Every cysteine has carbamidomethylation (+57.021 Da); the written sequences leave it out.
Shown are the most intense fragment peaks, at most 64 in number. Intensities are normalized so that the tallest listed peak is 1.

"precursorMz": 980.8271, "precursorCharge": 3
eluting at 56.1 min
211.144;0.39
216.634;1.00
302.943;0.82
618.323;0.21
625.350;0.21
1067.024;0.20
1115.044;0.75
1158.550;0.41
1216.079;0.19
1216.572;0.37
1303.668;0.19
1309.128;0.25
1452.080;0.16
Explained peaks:
| m/z | ion |
|---|---|
| 618.32 | y5 |
| 1303.67 | y12 |
| 1115.04 | y22^2 |
| 1158.55 | y23^2 +S |
| 1216.08 | y24^2 +D |
| 1309.13 | y26^2 +SV |
| 211.14 | b2 +LP |
| 625.35 | b6 |
| 1216.57 | y24^2+i |
Call: LPISVDSPPAAADSNTTAASNVDKVQESR (90%)
PTMs: none
Molecular formula: C122H202N36O48
Calculated monoisotopic mass: 2939.4472 Da
Error: +4.2 ppm
Explained intensity: 58%
Bond coverage: 7 of 28
Protein match: Girdin (CCDC88A, Q3V6T2)
Organism: Homo sapiens

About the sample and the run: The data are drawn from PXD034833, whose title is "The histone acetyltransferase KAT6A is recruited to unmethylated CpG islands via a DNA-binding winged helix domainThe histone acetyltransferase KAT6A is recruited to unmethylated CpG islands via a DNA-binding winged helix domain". The origin of the sample is Homo sapiens. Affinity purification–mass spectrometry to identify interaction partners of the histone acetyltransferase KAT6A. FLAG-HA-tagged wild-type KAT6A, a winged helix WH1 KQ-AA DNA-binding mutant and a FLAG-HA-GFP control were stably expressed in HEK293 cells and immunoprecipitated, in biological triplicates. The proteins had been digested by trypsin. The fragmentation method was HCD, and the measurements were made on Q Exactive HF.